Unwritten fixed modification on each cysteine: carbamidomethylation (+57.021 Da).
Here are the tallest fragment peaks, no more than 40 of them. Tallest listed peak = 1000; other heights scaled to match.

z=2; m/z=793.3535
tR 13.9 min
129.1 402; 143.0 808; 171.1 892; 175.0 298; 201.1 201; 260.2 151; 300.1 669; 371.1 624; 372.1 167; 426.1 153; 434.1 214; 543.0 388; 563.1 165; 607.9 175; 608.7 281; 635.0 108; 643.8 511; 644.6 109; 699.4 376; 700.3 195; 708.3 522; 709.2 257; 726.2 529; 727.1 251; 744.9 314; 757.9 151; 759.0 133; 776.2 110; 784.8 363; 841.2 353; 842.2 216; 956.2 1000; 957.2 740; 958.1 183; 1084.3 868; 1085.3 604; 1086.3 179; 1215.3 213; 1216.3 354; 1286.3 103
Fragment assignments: 143.0 (a2) | 171.1 (b2) | 175.0 (y1) | 300.1 (b3) | 371.1 (b4) | 372.1 (b4 iso1) | 434.1 (y3) | 543.0 (y8 2+) | 563.1 (y4) | 608.7 (y9 2+) | 643.8 (y10 2+) | 708.3 (y11 2+) | 726.2 (y5) | 727.1 (y5 iso1) | 757.9 (y12 2+) | 841.2 (y6) | 956.2 (y7) | 957.2 (y7 iso1) | 1084.3 (y8) | 1085.3 (y8 iso1) | 1215.3 (y9) | 1286.3 (y10)
Best hit: AVEAMKDDYECVR
Confidence: almost certain, 99%
Lower-ranked matches: n/a
Modified residues: only the fixed ones
Elemental formula: C65H104N18O24S2
Theoretical neutral mass: 1584.6912 Da
Cleavages seen: 11 of 12
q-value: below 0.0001
Protein: Integrator complex subunit 4 (IntS4, Q9W3E1)
Residues: 294-306
Neutral mass: 1584.692 Da
Residues whose order the peaks leave open: C11-V12

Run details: Species listed for the study: Drosophila melanogaster and Homo sapiens. Sample details: strain: S2. Protein cleavage by trypsin. Acquired on Orbitrap Fusion. Fragments were measured at unit resolution, so match them within 0.5 m/z.